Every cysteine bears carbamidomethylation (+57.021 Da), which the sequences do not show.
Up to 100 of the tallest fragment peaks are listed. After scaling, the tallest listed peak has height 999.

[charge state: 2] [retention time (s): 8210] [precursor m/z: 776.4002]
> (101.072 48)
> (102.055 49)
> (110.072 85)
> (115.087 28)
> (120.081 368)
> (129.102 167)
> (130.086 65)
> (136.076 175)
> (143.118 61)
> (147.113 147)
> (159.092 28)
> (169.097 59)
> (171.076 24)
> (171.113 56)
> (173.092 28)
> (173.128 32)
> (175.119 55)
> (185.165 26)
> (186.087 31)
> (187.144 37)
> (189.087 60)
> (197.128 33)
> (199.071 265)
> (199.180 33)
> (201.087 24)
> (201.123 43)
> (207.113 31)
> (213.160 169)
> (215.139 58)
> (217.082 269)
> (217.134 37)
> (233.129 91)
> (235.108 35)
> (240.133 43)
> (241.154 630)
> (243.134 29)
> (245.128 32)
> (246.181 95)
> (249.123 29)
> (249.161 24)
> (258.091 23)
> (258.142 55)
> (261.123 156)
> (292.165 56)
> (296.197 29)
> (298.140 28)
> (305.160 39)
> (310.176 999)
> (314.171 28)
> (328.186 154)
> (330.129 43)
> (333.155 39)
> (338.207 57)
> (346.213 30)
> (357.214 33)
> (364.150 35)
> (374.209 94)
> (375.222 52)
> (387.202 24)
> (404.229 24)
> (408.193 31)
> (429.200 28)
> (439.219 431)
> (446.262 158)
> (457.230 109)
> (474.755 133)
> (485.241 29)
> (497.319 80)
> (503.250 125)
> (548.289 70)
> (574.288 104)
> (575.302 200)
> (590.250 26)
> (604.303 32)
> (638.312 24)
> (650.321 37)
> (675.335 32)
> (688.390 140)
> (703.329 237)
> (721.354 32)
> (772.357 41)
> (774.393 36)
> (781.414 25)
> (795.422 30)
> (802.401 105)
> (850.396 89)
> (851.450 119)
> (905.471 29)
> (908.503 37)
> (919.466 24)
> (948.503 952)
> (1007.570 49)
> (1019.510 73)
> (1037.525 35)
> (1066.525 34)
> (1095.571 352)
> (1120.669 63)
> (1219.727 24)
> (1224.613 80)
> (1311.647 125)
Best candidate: [+27.9949]-LVSEFPYIEAEVK (90%)
Mods: formylation on the N-terminus
Formula: C73H110N14O23
Theoretical neutral mass: 1550.7868 Da
Intensity explained: 78%
Cleavages seen: 11 of 12
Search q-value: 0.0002
Order taken from the database: L1-V2
Explained peaks: imm E at 102.055; imm F at 120.081; y1-H2O at 129.102; y1-NH3 at 130.086; imm Y at 136.076; y1 at 147.113; internal-EA-CO at 173.092; internal-SE-CO at 189.087; internal-SE-H2O at 199.071; internal-EA at 201.087; a2 at 213.160; internal-IE-CO at 215.139; internal-SE at 217.082; internal-FP-CO at 217.134; internal-PY-CO at 233.129; b2 at 241.154; internal-IE at 243.134; internal-FP at 245.128; y2 at 246.181; internal-PY at 261.123; b3-H2O at 310.176; internal-IEA at 314.171; b3 at 328.186; internal-EAE at 330.129; y3-H2O at 357.214; internal-SEF at 364.150; internal-PYI at 374.209; y3 at 375.222; internal-FPY at 408.193; internal-EAEV at 429.200; b4-H2O at 439.219; y4 at 446.262; b4 at 457.230; y8^2+ at 474.755; internal-PYIE at 503.250; y9^2+ at 548.289; internal-PYIEA at 574.288; y5 at 575.302; b5 at 604.303; y6 at 688.390; internal-PYIEAE at 703.329; y7 at 851.450; y8 at 948.503; y9 at 1095.571; y10 at 1224.613; y11 at 1311.647

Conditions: The sample analysed here came from Mus musculus. Proteins were digested with trypsin.